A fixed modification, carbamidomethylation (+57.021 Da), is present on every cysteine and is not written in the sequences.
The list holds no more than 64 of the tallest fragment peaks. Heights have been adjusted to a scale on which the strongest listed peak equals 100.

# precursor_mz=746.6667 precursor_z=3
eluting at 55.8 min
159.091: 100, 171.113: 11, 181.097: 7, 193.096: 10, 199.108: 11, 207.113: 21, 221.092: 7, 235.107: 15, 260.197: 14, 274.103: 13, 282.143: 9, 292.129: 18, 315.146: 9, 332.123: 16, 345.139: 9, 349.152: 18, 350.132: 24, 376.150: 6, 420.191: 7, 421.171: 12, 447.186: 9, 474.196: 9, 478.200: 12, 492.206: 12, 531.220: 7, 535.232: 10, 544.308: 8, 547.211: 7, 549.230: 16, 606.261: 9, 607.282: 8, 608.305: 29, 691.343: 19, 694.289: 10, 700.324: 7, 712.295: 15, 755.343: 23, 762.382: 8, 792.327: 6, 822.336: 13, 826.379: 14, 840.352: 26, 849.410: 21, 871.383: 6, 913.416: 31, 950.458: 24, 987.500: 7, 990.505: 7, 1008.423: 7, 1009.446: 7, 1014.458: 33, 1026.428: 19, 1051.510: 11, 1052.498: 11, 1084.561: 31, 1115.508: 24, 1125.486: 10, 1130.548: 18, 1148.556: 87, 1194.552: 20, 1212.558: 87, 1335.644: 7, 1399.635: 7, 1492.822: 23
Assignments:
260.197: y2 +KL
608.305: y6
755.343: y7 +M[Oxidation]
826.379: y8 +A
913.416: y9 +S
1014.458: y10 +T
1115.508: y11 +T
1212.558: y12 +P
235.107: b2 +FS
350.132: b3 +D
421.171: b4 +A
492.206: b5 +A
549.230: b6 +G
712.295: b7 +Y
840.352: b8 +Q
1026.428: b9 +W
544.308: y6-CH4SO
691.343: y7-CH4SO
762.382: y8-CH4SO
849.410: y9-CH4SO
950.458: y10-CH4SO
1051.510: y11-CH4SO
1148.556: y12-CH4SO
1194.552: y12-H2O
332.123: b3-H2O
474.196: b5-H2O
531.220: b6-H2O
694.289: b7-H2O
822.336: b8-H2O
1008.423: b9-H2O
207.113: a2
171.113: internal-PT-CO
181.097: internal-PT-H2O
193.096: internal-GY-CO
199.108: internal-PT
221.092: internal-GY
274.103: internal-SDA
292.129: internal-YQ
315.146: internal-QW
345.139: internal-SDAA
349.152: internal-GYQ
420.191: internal-SGM[Oxidation]K
535.232: internal-GYQW
159.091: imm. W
Hits: {"FSDAAGYQWPTTSAM[Oxidation]GSGM[Oxidation]KL": "99%"}
Modified residues: oxidation on M15 and oxidation on M19
Elemental formula: C97H144N24O33S2
Calculated monoisotopic mass: 2236.9769 Da
Error: +0.6 ppm
Share of listed intensity explained: 81%
Bond coverage: 15 of 20

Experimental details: The biological source of the sample is Sordaria macrospora. Proteins were subjected to digestion with trypsin.